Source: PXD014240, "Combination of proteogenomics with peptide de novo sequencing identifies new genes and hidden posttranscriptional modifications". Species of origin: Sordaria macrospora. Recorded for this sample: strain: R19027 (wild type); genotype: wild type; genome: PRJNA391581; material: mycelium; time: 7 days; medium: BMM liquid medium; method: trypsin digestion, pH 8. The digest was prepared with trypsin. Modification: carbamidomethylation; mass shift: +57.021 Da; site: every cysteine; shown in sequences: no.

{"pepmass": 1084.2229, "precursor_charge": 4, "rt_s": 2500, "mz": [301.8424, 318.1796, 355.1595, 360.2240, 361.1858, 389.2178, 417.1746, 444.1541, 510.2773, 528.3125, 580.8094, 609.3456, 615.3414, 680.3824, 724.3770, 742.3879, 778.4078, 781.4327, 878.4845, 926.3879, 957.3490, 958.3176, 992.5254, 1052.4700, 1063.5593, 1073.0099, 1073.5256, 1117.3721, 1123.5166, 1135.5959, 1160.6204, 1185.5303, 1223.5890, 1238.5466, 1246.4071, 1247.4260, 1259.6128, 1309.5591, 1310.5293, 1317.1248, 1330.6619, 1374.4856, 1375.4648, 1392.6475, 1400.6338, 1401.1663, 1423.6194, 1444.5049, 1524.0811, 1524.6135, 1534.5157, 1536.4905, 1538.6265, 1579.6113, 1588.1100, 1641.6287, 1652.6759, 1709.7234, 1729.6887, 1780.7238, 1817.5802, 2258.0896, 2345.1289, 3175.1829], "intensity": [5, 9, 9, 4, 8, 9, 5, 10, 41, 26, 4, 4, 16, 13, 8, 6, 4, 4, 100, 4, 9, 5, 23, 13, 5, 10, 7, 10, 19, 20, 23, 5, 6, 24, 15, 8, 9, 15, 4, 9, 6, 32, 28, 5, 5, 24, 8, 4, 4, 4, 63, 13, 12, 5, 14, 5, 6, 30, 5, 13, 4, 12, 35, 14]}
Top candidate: (ac)-STWCQHDCEQCPADATSLNASRPCGNQPANPTAVPTHR
Confidence: 90%
Mods: acetylation on the N-terminus
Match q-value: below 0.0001
Organism: Sordaria macrospora
Stretches of unproven order: S1-W3, C4-D7, P12-A15, N19-Q27, P35-R38
Ion assignments:
878.4845 → y8
1534.5157 → b11
510.2773 → y4
2345.1289 → y22
1374.4856 → b10
1160.6204 → y11
992.5254 → y9
1246.4071 → b9
680.3824 → y6
2258.0896 → y21
1117.3721 → b8
444.1541 → internal-CPAD
1073.0099 → y20^2+
957.3490 → b7
355.1595 → internal-PADA
1223.5890 → y23^2+
1063.5593 → y10
417.1746 → b3
781.4327 → y7
580.8094 → y11^2+
609.3456 → y5